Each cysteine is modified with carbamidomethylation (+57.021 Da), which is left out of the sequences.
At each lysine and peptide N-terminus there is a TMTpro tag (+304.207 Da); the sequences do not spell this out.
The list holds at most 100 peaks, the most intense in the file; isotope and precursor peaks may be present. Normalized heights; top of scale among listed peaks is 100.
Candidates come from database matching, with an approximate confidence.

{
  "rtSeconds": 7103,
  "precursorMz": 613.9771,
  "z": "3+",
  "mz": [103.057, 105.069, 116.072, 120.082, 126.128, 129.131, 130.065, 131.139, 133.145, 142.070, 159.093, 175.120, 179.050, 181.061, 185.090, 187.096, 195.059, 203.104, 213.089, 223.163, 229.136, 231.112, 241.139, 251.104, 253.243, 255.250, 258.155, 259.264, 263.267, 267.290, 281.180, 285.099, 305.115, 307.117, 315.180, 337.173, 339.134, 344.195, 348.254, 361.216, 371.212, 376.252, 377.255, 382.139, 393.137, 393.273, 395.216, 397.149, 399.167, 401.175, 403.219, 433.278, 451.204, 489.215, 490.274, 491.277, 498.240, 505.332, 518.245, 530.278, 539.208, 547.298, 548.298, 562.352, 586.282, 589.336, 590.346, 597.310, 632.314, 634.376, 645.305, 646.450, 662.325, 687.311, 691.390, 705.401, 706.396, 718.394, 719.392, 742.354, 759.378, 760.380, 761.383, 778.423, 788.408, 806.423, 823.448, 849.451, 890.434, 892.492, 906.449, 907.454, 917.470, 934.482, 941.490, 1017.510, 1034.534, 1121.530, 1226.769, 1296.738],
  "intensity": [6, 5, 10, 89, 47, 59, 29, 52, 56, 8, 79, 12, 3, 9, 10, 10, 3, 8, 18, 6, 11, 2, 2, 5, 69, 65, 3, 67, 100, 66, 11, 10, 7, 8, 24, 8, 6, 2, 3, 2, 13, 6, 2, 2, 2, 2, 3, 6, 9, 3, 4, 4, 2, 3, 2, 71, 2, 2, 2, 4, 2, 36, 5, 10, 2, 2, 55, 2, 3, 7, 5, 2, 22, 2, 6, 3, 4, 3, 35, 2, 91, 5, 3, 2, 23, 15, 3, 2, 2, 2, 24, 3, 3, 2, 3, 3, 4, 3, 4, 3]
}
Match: ADVESQFPDWVSR
Probability: 99%
Also possible: -
Theoretical neutral mass: 1838.9124 Da | Bonds covered: 11 of 12 | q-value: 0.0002 | Organism: Cricetulus griseus | Precursor neutral mass: 1838.909 Da
Labelled peaks: 120.08 (F immonium) | 126.13 (reporter ion) | 129.13 (reporter ion) | 131.14 (reporter ion) | 133.15 (reporter ion) | 159.09 (W immonium) | 175.12 (y1) | 185.09 (PD-CO internal) | 213.09 (PD internal) | 344.20 (y3-NH3) | 348.25 (a1) | 361.22 (y3) | 376.25 (b1) | 377.26 (b1+i) | 399.17 (PDW internal) | 491.28 (b2) | 530.28 (y4-NH3) | 547.30 (y4) | 548.30 (y4+i) | 562.35 (a3) | 590.35 (b3) | 645.31 (y5-NH3) | 662.33 (y5) | 691.39 (a4) | 719.39 (b4) | 742.35 (y6-NH3) | 759.38 (y6) | 760.38 (y6+i) | 761.38 (y6+2i) | 778.42 (a5) | 788.41 (b5-H2O) | 806.42 (b5) | 906.45 (y7) | 907.45 (y7+i) | 934.48 (b6) | 1121.53 (y9)

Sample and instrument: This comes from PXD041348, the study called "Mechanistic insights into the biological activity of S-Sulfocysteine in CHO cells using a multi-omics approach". Sample from Cricetulus griseus. The sample: run type: fraction series; strain: CHO-K1 GS; material: cells; extract: tryptic peptides, high pH reversed-phase fraction; fraction: fraction 2. Peptides were generated by digestion with trypsin. For these measurements the instrument was timsTOF Pro.